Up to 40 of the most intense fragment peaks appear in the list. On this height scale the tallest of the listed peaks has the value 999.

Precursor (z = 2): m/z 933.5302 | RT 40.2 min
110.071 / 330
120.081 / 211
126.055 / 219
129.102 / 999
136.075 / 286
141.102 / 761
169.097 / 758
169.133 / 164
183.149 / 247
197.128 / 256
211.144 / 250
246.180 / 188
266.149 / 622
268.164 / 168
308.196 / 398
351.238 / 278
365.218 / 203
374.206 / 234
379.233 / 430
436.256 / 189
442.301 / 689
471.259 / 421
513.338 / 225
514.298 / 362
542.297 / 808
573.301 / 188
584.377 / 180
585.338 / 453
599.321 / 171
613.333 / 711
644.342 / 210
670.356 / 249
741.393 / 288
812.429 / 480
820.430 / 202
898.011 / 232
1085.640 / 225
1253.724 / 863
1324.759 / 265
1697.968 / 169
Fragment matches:
| m/z | ion |
|---|---|
| 129.102 | y1-H2O |
| 136.075 | immonium Y |
| 141.102 | a2 |
| 169.097 | b2 |
| 169.133 | internal-PV-CO |
| 183.149 | internal-PL-CO |
| 197.128 | internal-PV |
| 211.144 | internal-PL |
| 246.180 | y2 |
| 266.149 | b3 |
| 268.164 | internal-APV |
| 308.196 | internal-PPL |
| 351.238 | a4 |
| 365.218 | internal-PAPV |
| 374.206 | internal-PLY |
| 379.233 | b4 |
| 436.256 | internal-PAPVA |
| 442.301 | y4 |
| 471.259 | internal-PPLY |
| 513.338 | y5 |
| 514.298 | a5 |
| 542.297 | b5 |
| 573.301 | internal-PVAYAA |
| 584.377 | y6 |
| 585.338 | a6 |
| 599.321 | internal-PAPVAY |
| 613.333 | b6 |
| 898.011 | y18^2 |
| 1085.640 | y11 |
| 1253.724 | y13 |
| 1324.759 | y14 |
| 1697.968 | y17 |
Peptide: APPLYAPAPVAYAAAPVVK - confident
Molecular formula: C91H140N20O22
Matched intensity: 85%
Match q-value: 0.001
Source protein: Cuticle protein 7-like (LOC103519424, A0A1S3DIR9)
Residues: 19-37
Species: Diaphorina citri
Measured neutral mass: 1865.046 Da

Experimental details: This one is from Diaphorina citri. The peptides were analyzed without enzymatic digestion. Mass spectrometer used: Orbitrap Fusion Lumos.